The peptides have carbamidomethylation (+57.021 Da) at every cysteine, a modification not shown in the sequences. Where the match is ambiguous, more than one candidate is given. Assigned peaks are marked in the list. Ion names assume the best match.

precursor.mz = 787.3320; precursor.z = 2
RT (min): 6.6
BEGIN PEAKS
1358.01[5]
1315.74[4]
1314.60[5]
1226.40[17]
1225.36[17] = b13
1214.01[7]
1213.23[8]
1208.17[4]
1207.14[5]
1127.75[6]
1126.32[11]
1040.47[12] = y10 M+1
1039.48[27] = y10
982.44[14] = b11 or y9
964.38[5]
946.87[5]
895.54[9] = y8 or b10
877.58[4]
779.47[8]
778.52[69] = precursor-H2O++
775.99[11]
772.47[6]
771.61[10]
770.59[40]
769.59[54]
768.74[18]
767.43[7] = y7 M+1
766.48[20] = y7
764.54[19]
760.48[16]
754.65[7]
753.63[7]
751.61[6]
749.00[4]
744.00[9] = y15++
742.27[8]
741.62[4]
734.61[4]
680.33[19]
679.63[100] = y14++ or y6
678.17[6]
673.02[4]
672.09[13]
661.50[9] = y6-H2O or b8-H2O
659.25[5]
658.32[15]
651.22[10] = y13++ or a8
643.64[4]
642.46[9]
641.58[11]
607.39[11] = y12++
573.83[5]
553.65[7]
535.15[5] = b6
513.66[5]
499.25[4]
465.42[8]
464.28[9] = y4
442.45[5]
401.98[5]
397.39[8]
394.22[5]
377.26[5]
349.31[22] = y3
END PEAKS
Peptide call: SEGSSSGSESSKDSSR
Confidence in the match: firm
Modified residues: none
Elemental formula: C57H96N20O32
Calculated monoisotopic mass: 1572.6500 Da
Precursor mass error: -0.3 ppm
Bond coverage: 6 of 15
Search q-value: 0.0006
Neutral mass: 1572.649 Da

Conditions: The sample originates from Mus musculus. Sample details: run type: fraction series; material: bone marrow-derived macrophage conditioned medium; medium: serum-free medium; time: 24 hours culture; extract: SDS-PAGE gel slices, in-gel trypsin digest. enzyme=trypsin. Measured on LTQ Orbitrap. Fragment m/z values are accurate only to about 0.5.